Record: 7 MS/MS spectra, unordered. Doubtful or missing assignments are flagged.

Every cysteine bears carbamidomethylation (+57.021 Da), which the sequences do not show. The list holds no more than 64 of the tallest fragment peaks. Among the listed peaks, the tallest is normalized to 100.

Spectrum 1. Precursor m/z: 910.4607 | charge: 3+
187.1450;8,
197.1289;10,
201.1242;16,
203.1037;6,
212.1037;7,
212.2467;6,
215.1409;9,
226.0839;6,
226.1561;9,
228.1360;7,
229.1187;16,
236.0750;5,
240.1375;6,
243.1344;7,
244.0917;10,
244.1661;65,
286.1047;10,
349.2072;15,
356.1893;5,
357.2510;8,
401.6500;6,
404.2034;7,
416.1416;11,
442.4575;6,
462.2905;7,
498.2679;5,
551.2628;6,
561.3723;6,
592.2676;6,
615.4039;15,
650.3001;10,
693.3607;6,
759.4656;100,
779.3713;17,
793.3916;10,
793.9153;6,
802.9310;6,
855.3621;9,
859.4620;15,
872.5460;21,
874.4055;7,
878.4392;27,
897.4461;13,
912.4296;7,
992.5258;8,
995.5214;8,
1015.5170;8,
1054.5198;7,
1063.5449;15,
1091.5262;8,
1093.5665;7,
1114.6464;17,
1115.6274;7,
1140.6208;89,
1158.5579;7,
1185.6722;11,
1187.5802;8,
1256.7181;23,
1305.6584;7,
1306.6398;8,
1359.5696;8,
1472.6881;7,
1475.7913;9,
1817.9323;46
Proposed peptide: GDQDQTEVWNWLAANQLPTVITTK via the M+1 peak (90%)
Calculated mass: 2727.3504 Da
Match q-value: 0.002
Order not fixed by the main ion series: G1-D4, Q5-W11, N15-Q16, P18-V20, T22-K24
Fragment assignments: y(3) (349.2072); b(4) (416.1416); y(4) (462.2905); y(7) (759.4656); b(8)-18 (855.3621); y(8) (872.5460); y(10) (1114.6464); y(11) (1185.6722); y(12) (1256.7181); b(11) (1359.5696)

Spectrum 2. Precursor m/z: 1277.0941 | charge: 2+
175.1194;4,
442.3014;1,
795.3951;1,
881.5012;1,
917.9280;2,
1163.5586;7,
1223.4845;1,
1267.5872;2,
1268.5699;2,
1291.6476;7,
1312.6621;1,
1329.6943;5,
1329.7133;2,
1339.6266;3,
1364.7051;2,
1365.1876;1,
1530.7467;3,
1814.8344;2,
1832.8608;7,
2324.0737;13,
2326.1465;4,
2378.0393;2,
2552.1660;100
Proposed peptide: LDFTQDQMEDYREAFLLFDR via the M+1 peak (90%)
Calculated mass: 2551.1689 Da
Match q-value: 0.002
Order not fixed by the main ion series: L1-D2, F3-D6, Q7-D10, Y11-E13, A14-D19
Fragment assignments: y(1) (175.1194); y(7) (881.5012); b(10) (1223.4845); prec-18(2+) (1267.5872); y(10)-17 (1312.6621); y(10) (1329.6943); y(14)-18 (1814.8344); y(14) (1832.8608); y(18) (2324.0737); b(19) (2378.0393); prec (2552.1660)

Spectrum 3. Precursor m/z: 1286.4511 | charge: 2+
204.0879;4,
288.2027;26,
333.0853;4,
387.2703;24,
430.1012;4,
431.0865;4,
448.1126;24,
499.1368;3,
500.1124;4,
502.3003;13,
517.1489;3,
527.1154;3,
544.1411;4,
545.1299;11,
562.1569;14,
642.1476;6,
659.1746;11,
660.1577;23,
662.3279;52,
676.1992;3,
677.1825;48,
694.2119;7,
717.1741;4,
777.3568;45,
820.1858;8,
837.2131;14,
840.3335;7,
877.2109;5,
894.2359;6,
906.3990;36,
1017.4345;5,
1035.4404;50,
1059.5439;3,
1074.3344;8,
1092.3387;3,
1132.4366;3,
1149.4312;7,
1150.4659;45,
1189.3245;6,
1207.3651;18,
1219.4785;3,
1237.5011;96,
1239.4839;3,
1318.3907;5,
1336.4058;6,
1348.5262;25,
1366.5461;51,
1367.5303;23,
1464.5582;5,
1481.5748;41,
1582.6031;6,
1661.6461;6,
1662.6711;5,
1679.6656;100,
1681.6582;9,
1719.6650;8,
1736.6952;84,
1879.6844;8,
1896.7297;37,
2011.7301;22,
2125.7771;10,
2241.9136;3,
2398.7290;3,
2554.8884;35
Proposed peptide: CNGDNDCGPTDESDEEDCDVIR (90%)
Calculated mass: 2570.9068 Da
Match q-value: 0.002
Order not fixed by the main ion series: C1-N2, G3-D4, I21-R22
Fragment assignments: y(2) (288.2027); int DCG (333.0853); y(3) (387.2703); b(4)-17 (430.1012); y(4) (502.3003); b(5)-17 (544.1411); b(6)-17 (659.1746); y(5) (662.3279); b(6) (676.1992); y(6) (777.3568); y(14)(2+) (840.3335); y(7) (906.3990); y(8)-18 (1017.4345); y(8) (1035.4404); b(10)-17 (1074.3344); y(20)(2+) (1149.4312); y(9) (1150.4659); y(10)-18 (1219.4785); y(10) (1237.5011); b(12)-17 (1318.3907); y(11)-18 (1348.5262); y(11) (1366.5461); y(12)-17 (1464.5582); y(12) (1481.5748); y(13) (1582.6031); y(14)-18 (1661.6461); y(14) (1679.6656); y(15)-17 (1719.6650); y(15) (1736.6952); y(16)-17 (1879.6844); y(16) (1896.7297); y(17) (2011.7301); y(18) (2125.7771)

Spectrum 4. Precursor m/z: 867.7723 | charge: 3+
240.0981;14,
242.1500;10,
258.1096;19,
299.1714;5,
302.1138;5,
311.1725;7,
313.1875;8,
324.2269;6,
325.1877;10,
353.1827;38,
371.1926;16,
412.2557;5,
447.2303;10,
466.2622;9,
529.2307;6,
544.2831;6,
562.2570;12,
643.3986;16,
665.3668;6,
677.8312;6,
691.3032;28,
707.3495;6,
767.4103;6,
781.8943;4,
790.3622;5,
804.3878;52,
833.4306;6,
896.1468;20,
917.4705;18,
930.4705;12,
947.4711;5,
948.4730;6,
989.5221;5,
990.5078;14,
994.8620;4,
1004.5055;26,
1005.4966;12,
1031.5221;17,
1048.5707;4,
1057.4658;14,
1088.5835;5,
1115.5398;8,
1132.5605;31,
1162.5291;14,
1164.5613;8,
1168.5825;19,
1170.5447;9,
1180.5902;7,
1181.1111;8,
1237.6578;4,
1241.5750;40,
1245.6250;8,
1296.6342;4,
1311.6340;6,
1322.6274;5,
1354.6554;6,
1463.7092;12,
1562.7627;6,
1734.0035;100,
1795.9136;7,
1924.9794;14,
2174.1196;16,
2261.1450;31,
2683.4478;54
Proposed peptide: LAQDGSDNQQIALLQSLLEDANSR via the M+2 peak (99%)
Calculated mass: 2598.2885 Da
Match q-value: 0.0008
Order not fixed by the main ion series: L1-Q3, D4-Q10, A21-R24
Fragment assignments: b(3) (313.1875); y(4) (447.2303); y(5) (562.2570); y(6) (691.3032); y(7) (804.3878); y(8) (917.4705); y(9) (1004.5055); b(10) (1057.4658); y(10)-17 (1115.5398); y(10) (1132.5605); b(11) (1170.5447); b(12) (1241.5750); y(11) (1245.6250); b(13) (1354.6554); b(17) (1795.9136)

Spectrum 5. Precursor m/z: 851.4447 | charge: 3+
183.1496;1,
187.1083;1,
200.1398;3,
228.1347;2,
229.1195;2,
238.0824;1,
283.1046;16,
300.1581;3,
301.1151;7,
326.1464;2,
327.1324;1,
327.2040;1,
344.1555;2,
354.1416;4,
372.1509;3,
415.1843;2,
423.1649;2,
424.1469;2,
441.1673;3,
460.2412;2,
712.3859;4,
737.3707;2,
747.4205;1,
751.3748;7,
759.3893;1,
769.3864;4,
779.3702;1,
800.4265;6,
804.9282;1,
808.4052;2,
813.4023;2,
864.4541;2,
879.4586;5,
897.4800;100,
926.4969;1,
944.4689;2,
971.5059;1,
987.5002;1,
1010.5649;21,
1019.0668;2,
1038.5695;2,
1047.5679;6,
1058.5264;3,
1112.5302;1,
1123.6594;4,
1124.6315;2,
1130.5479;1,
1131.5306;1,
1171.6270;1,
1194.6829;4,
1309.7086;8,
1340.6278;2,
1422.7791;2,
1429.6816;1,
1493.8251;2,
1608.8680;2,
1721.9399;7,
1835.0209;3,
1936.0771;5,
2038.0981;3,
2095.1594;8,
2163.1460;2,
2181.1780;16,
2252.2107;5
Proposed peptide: EGNASGTTLLDALDAILPPSRPTDK (90%)
Calculated mass: 2551.3130 Da
Order not fixed by the main ion series: E1-N3, P19-R21, P22-K25
Fragment assignments: int LD (229.1195); b(3)-18 (283.1046); y(5)-17(2+) (300.1581); b(3) (301.1151); a(4) (344.1555); b(4)-18 (354.1416); b(4) (372.1509); int DALD (415.1843); b(5)-18 (441.1673); y(4) (460.2412); y(14)(2+) (747.4205); y(7) (800.4265); y(15)(2+) (804.9282); y(8)-18 (879.4586); y(8) (897.4800); b(10) (944.4689); y(9) (1010.5649); y(19)(2+) (1019.0668); y(20)-18(2+) (1038.5695); y(20)(2+) (1047.5679); b(12)-18 (1112.5302); y(10) (1123.6594); y(11) (1194.6829); y(12) (1309.7086); b(14)-18 (1340.6278); y(13) (1422.7791); b(15) (1429.6816); y(14) (1493.8251); y(15) (1608.8680); y(16) (1721.9399); y(17) (1835.0209); y(18) (1936.0771); y(21)-18 (2163.1460); y(21) (2181.1780); y(22) (2252.2107)

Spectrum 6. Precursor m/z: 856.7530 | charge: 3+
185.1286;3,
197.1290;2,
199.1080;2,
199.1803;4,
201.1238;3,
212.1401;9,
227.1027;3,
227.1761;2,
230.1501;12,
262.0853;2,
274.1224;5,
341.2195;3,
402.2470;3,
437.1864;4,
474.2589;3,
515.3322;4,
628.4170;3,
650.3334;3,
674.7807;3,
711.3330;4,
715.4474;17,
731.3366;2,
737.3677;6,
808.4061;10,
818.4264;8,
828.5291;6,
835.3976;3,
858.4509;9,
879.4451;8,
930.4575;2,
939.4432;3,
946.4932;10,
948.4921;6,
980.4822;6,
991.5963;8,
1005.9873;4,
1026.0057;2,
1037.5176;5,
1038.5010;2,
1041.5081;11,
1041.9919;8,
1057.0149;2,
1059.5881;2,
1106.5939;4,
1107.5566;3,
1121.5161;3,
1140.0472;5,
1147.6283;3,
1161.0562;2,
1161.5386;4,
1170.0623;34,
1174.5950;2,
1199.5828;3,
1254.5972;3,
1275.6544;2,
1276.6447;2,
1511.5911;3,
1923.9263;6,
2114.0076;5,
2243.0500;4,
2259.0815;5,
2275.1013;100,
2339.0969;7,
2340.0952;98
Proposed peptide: TAGGSIASPSDLDVTDIQDNTLTVR with a sodium ion in place of a proton (+21.982 Da) (unlocalised) (40%) / none of these (60%)
Fragment assignments: y(7) (818.4264); y(8) (946.4932); y(18)(2+) (1005.9873); y(19)(2+) (1041.5081); y(9) (1059.5881); y(22)-18(2+) (1161.0562); y(22)-17(2+) (1161.5386); y(22)(2+) (1170.0623); y(10) (1174.5950); y(11) (1275.6544); y(17) (1923.9263); y(22) (2339.0969)

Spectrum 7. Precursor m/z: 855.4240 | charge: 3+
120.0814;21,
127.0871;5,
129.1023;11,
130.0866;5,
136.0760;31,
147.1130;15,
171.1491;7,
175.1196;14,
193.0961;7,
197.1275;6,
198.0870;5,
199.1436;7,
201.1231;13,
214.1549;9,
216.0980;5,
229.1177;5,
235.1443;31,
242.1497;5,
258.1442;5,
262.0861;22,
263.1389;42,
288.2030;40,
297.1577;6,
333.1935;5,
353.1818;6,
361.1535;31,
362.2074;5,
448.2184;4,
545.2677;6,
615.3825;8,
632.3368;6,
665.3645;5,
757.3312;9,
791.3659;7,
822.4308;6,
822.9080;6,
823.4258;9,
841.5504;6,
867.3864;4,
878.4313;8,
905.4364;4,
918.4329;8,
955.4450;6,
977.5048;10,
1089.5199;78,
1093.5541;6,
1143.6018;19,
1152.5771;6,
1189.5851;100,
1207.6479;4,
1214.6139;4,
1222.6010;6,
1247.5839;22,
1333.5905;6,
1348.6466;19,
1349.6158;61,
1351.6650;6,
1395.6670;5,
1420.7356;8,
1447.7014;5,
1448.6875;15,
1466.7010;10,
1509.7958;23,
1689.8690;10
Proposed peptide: no peptide assigned

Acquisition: In terms of species, the sample is from Danio rerio. The digesting enzyme was trypsin. Analysis was carried out on Q Exactive HF. Multiply charged fragments may be listed at their singly charged m/z, since the data were charge-deconvoluted.